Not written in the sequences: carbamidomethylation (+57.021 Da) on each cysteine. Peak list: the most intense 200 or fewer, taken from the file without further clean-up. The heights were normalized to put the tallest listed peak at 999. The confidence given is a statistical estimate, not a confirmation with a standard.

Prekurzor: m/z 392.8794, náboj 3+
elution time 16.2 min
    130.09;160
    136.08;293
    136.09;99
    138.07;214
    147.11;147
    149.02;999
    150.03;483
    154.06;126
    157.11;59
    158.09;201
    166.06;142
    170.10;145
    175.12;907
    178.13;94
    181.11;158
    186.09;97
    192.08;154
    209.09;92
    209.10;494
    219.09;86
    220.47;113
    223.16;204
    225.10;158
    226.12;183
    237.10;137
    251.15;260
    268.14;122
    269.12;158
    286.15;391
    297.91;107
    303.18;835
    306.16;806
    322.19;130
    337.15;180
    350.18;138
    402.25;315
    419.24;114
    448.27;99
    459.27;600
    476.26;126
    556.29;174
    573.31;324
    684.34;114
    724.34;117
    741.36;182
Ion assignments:
175.12 y1 +R
303.18 y2 +Q
402.25 y3 +V
459.27 y4 +G
573.31 y5 +N
306.16 b3 +PAH
419.24 b4 +L
476.26 b5 +G
157.11 y1-H2O
158.09 y1-NH3
286.15 y2-NH3
556.29 y5-NH3
684.34 y6-NH3
741.36 y7-NH3
448.27 a5
181.11 AH-CO internal
186.09 GQ internal
209.10 AH internal
223.16 HL-CO internal
251.15 HL internal
322.19 AHL internal
ID: PAHLGQNGVQR, 99%
Modified residues: none
Precursor error: +0.4 ppm
Protein: Complement C3 (C3, F7BTW7)
Measured neutral mass: 1175.616 Da
Termini: one end was not made by the enzyme
Order not fixed by the main ion series: P1-H3

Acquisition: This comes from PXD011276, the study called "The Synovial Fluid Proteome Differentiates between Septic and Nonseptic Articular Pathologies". In terms of species, the sample is from Equus caballus. Sample details: material: synovial fluid; health: healthy; collection: post mortem, abattoir; extract: ProteoMiner low-abundance protein enrichment, on-bead tryptic digest. The peptides result from digestion with trypsin. Tandem mass spectra were obtained on Q Exactive.